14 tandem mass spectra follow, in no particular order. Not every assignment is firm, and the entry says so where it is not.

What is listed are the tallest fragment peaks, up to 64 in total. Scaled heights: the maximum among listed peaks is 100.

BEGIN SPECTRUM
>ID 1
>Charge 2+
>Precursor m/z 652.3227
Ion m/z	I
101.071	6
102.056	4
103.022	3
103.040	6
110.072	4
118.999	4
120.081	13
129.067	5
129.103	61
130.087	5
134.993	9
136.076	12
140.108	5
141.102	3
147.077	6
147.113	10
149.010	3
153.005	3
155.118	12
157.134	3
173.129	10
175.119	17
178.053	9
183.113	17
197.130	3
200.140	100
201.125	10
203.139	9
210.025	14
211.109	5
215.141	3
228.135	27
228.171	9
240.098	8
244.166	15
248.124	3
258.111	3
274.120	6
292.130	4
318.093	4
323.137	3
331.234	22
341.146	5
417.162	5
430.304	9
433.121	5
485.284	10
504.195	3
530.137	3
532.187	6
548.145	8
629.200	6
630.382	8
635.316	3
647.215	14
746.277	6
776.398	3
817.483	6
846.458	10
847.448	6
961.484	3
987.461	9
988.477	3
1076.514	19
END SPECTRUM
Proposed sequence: NLDDSDDVVKIA - 99%
Precursor mass error: +0.4 ppm; Specificity: one end was not made by the enzyme; Order taken from the database: N1-L2, S5-V8, I11-A12
Fragment ions: 200.140 = a2, 203.139 = y2, 211.109 = b2-NH3, 228.135 = b2, 318.093 = internal DDS, 331.234 = y3, 417.162 = internal SDDV, 430.304 = y4, 433.121 = internal DDSD, 846.458 = y8, 961.484 = y9, 1076.514 = y10

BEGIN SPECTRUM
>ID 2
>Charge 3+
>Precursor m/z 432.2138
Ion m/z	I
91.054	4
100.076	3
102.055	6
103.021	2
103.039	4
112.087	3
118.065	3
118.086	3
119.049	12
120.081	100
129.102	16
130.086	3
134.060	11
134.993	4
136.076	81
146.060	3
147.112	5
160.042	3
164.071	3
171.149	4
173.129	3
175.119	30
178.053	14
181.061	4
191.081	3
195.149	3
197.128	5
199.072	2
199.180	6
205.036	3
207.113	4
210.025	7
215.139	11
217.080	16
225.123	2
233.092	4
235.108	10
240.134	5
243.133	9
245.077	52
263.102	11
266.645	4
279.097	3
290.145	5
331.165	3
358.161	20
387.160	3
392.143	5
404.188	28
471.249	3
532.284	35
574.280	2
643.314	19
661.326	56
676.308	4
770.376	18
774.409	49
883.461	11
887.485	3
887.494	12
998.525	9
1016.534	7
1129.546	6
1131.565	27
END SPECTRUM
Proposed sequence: no confident match

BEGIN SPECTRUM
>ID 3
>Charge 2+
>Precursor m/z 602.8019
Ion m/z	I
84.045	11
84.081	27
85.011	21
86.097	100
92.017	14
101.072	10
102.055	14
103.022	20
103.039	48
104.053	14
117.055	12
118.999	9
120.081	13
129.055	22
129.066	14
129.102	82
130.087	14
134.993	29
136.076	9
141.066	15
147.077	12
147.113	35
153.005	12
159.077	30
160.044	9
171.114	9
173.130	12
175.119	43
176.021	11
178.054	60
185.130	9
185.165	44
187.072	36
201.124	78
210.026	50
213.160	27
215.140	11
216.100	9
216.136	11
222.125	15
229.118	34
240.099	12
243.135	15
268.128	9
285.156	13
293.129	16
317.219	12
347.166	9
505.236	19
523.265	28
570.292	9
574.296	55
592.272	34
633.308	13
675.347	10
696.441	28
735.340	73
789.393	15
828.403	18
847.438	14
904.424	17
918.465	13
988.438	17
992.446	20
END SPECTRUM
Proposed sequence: VLEQPDGTW(+3.99)R - 40% or something else - 60%
Fragment ions: 84.045 = E-H2O immonium, 86.097 = L/I immonium, 101.072 = Q immonium, 102.055 = E immonium, 175.119 = y1, 185.165 = a2, 213.160 = b2, 523.265 = y4, 735.340 = y6, 992.446 = y8

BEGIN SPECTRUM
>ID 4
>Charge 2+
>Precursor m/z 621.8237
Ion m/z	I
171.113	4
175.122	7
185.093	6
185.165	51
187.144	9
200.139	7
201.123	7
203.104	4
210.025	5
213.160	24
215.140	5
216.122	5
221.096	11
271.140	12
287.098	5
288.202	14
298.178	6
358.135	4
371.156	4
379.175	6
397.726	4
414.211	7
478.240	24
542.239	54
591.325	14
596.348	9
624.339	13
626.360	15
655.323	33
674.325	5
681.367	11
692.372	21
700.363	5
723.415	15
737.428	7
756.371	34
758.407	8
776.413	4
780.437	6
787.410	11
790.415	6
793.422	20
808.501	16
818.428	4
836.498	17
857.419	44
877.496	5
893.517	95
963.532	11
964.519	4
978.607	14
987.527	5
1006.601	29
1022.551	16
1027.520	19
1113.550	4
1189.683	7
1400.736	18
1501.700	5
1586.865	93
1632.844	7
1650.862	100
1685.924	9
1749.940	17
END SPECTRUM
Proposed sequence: LAGADPVLGVEMA - 70% or something else - 30%
Fragment ions: 221.096 = y2, 596.348 = a7, 624.339 = b7, 700.363 = y7-H2O, 737.428 = b8, 893.517 = b10, 1022.551 = b11

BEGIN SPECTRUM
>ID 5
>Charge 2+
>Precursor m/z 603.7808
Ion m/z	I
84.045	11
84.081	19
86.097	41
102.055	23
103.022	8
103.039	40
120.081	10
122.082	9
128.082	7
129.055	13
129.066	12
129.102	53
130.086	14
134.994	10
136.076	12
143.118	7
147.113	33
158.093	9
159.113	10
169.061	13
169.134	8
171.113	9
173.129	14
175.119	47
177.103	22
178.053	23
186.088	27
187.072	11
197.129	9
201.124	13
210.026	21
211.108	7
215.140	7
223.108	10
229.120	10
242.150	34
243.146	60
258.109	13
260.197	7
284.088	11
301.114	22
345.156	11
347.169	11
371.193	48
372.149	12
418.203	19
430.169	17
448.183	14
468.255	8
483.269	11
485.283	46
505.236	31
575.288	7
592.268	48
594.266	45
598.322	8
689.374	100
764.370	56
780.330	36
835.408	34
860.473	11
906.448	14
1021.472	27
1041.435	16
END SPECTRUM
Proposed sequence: GQDAAGIATCGSR - 99%
Precursor mass error: +1.0 ppm; Order taken from the database: G1-Q2, G6-I7, A8-S12
Fragment ions: 84.045 = Q-NH3 immonium, 86.097 = L/I immonium, 158.093 = a2, 169.061 = b2-NH3, 175.119 = y1, 186.088 = b2, 242.150 = internal AGI, 258.109 = internal DAA, 284.088 = b3-NH3, 301.114 = b3, 372.149 = b4, 418.203 = y9²⁺, 594.266 = y6, 764.370 = y8, 835.408 = y9, 906.448 = y10, 1021.472 = y11

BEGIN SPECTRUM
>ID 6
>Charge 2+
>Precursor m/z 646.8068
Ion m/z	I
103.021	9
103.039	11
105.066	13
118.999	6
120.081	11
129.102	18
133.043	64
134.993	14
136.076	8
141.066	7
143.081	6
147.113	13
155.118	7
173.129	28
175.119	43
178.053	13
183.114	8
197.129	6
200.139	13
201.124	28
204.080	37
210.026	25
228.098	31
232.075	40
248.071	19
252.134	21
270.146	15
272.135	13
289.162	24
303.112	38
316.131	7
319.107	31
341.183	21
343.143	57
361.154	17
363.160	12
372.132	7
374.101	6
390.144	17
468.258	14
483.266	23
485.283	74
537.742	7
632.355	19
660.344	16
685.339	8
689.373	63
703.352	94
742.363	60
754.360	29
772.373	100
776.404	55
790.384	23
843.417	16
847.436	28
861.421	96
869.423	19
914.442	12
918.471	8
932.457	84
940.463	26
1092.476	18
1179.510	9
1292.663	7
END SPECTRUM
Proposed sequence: QMTAALAEAC(+57.02)AR - 50% or something else - 50%
Fragment ions: 133.043 = C(cam) immonium, 175.119 = y1, 303.112 = internal AC(+57.02)A, 343.143 = b3-H2O, 361.154 = b3, 772.373 = y7-H2O, 790.384 = y7, 843.417 = y8-H2O, 861.421 = y8, 869.423 = b9-H2O, 914.442 = y9-H2O, 932.457 = y9

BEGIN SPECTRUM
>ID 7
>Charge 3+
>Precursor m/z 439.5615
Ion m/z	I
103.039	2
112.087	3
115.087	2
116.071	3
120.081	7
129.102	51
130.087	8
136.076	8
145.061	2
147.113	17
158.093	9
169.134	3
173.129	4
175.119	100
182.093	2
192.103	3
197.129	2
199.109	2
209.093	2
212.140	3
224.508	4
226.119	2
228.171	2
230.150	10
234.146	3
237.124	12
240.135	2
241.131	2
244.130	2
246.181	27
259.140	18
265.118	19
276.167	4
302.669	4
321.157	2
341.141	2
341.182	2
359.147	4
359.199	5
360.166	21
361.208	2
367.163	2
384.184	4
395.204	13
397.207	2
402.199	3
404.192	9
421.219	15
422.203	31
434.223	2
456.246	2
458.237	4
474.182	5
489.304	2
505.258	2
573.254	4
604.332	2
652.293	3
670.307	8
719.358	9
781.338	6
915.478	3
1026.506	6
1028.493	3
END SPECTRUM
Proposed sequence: (+43.01)-TKEPVDDKDVK - 80% or something else - 20%
Fragment ions: 129.102 = y1-H2O, 130.087 = y1-NH3, 145.061 = b1, 147.113 = y1, 228.171 = y2-H2O, 246.181 = y2, 302.669 = y5²⁺, 361.208 = y3, 384.184 = b3-H2O, 402.199 = b3, 458.237 = y8²⁺, 489.304 = y4, 604.332 = y5, 719.358 = y6, 915.478 = y8, 1026.506 = y9-H2O

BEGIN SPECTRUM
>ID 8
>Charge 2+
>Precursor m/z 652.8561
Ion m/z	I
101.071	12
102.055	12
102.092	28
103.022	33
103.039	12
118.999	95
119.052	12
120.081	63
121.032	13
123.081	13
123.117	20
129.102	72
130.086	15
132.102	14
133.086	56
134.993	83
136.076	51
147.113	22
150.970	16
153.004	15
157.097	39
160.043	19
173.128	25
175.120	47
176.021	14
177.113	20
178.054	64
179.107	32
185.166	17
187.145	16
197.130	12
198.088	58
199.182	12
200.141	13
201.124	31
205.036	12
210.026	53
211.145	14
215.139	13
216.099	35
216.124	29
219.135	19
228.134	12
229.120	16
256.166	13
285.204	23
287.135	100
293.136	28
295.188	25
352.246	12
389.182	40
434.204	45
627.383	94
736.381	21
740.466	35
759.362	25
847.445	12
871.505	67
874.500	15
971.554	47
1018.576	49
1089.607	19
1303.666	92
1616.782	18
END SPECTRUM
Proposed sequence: (+43.01)-TAAFMIPIIER - 90%
Precursor mass error: +1.4 ppm; Order taken from the database: T1-A2, P7-E10
Fragment ions: 102.055 = E immonium, 120.081 = F immonium, 175.120 = y1, 198.088 = b2-H2O, 216.099 = b2, 287.135 = b3, 434.204 = b4, 627.383 = y5, 740.466 = y6, 871.505 = y7, 1018.576 = y8, 1089.607 = y9

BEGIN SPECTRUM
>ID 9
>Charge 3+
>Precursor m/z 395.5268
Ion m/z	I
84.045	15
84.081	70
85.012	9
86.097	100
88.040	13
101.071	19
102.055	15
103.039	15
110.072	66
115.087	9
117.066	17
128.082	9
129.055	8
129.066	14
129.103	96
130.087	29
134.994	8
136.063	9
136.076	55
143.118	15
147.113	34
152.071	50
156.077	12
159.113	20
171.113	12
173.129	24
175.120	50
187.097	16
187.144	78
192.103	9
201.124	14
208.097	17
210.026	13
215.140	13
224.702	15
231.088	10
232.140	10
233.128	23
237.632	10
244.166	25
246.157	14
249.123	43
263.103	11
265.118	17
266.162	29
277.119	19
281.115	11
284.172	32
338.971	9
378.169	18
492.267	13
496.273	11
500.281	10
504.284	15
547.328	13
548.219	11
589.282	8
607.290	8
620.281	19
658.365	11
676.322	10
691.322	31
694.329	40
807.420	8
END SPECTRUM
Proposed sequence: P(+15.99)YTLSDAHHK - 75% or something else - 25%
Fragment ions: 84.081 = K-NH3 immonium, 86.097 = L/I immonium, 88.040 = D immonium, 110.072 = H immonium, 129.103 = y1-H2O, 130.087 = y1-NH3, 136.076 = Y immonium, 147.113 = y1, 249.123 = a2, 266.162 = y2-H2O, 277.119 = b2, 284.172 = y2, 378.169 = b3, 492.267 = y4, 589.282 = y5-H2O, 607.290 = y5, 676.322 = y6-H2O, 694.329 = y6, 807.420 = y7

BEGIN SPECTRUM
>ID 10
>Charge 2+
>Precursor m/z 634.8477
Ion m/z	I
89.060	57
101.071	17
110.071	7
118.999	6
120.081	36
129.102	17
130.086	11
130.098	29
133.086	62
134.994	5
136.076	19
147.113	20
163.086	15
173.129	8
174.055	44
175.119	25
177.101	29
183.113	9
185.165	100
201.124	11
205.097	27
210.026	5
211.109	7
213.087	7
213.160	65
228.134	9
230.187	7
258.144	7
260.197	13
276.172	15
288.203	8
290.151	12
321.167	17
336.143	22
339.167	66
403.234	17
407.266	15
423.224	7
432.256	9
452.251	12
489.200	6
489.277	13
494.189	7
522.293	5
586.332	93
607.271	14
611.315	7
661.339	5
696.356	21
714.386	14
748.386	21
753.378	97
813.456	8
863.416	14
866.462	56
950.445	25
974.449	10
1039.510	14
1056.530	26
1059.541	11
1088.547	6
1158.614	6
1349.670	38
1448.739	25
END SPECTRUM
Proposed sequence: LVW(+3.99)IGSSDFLK - 90%
Precursor mass error: -0.3 ppm; Order taken from the database: L1-V2
Fragment ions: 120.081 = F immonium, 129.102 = y1-H2O, 130.086 = y1-NH3, 147.113 = y1, 185.165 = a2, 213.160 = b2, 258.144 = internal IGS, 260.197 = y2, 403.234 = b3, 407.266 = y3, 522.293 = y4, 696.356 = y6, 753.378 = y7, 866.462 = y8, 1039.510 = y9-NH3, 1056.530 = y9

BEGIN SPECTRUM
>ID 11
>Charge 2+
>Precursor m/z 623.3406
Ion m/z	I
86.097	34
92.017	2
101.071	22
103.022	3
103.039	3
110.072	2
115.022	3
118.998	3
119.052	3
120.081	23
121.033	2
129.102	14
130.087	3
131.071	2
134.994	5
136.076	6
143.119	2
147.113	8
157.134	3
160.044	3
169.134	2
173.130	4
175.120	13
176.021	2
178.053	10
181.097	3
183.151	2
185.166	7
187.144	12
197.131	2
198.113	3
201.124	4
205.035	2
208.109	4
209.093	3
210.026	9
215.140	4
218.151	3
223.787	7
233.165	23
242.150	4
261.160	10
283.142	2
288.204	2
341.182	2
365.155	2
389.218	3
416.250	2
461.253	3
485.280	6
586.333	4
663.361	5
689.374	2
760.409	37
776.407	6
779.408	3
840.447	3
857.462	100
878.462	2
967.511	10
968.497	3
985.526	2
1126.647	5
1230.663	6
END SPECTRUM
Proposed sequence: FLQPPGQW(+3.99)IR - 90%
Precursor mass error: +0.0 ppm; Order taken from the database: F1-L2, G6-W8
Fragment ions: 86.097 = L/I immonium, 101.071 = Q immonium, 120.081 = F immonium, 175.120 = y1, 233.165 = a2, 242.150 = internal LQ, 261.160 = b2, 283.142 = internal PGQ, 288.204 = y2, 389.218 = b3, 461.253 = y3-NH3, 663.361 = y5, 760.409 = y6, 840.447 = y7-NH3, 857.462 = y7, 968.497 = y8-NH3, 985.526 = y8

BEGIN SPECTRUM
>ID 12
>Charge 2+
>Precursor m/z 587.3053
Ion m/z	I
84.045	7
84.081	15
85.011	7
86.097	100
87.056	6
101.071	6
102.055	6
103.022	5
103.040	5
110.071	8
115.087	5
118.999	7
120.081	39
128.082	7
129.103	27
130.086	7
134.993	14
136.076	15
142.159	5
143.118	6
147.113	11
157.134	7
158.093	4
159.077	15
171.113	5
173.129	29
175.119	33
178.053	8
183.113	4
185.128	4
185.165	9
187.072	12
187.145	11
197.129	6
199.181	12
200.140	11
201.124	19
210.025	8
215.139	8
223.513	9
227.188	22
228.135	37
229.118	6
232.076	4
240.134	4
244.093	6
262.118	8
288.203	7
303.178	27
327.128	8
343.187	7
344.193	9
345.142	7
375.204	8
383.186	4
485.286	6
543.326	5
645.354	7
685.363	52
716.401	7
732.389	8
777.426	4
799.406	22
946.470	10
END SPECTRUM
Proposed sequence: (+43.01)-ALFNPVADQR - 80% or something else - 20%
Fragment ions: 84.045 = Q-NH3 immonium, 86.097 = L/I immonium, 87.056 = a1, 101.071 = Q immonium, 120.081 = F immonium, 143.118 = internal VA-CO, 158.093 = y1-NH3, 159.077 = internal AD-CO, 171.113 = internal VA, 175.119 = y1, 187.072 = internal AD, 197.129 = internal PV, 200.140 = a2, 228.135 = b2, 244.093 = internal DQ, 262.118 = internal FN, 303.178 = y2, 343.187 = y6²⁺, 375.204 = b3, 685.363 = b6, 799.406 = y7, 946.470 = y8

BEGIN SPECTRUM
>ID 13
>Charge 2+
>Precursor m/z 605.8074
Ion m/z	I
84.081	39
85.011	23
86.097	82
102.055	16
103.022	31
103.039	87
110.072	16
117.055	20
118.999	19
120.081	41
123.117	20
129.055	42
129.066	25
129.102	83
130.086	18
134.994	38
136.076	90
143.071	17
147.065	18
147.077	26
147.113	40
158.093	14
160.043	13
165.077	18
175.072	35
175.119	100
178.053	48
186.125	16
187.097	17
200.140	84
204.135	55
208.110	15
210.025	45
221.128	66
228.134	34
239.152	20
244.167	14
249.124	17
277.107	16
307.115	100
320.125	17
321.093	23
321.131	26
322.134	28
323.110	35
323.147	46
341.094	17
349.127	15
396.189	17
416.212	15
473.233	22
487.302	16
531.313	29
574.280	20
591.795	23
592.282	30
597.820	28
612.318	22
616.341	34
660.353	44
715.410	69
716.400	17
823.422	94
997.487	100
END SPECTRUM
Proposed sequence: H(+15.99)IELQTGPDGK - 35% or something else - 65%
Fragment ions: 84.081 = K-NH3 immonium, 86.097 = L/I immonium, 102.055 = E immonium, 110.072 = H immonium, 129.102 = y1-H2O, 130.086 = y1-NH3, 147.113 = y1, 186.125 = y2-H2O, 204.135 = y2, 239.152 = a2, 396.189 = b3, 416.212 = y4, 473.233 = y5, 574.280 = y6

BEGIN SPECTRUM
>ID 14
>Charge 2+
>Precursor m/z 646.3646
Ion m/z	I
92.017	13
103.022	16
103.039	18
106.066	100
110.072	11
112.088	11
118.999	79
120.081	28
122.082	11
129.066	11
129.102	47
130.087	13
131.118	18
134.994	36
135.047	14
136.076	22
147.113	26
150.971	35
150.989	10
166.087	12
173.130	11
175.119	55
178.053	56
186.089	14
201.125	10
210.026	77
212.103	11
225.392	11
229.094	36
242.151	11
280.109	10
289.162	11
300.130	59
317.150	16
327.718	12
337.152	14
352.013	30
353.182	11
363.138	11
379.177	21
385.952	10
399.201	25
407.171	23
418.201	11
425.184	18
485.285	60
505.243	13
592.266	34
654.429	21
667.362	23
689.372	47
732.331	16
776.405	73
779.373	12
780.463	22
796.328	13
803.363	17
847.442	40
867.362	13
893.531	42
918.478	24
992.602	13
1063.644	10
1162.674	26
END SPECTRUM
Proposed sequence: (+43.01)-GQAVLLNQHIR - 65% or something else - 35%
Fragment ions: 110.072 = H immonium, 112.088 = R-NH3 immonium, 175.119 = y1, 229.094 = b2, 300.130 = b3, 399.201 = b4, 667.362 = y5, 780.463 = y6, 893.531 = y7, 992.602 = y8, 1063.644 = y9

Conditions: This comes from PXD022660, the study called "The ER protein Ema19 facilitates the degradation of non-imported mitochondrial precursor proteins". Species listed for the study: Chlamydomonas reinhardtii and Saccharomyces cerevisiae. The study asks how the ER membrane protein Ema19 affects the fate of mitochondrial precursor proteins that fail to be imported in yeast. Digestion of the proteins employed trypsin. Source instrument: Q Exactive HF. Note that fragments of known charge are reported as if singly charged.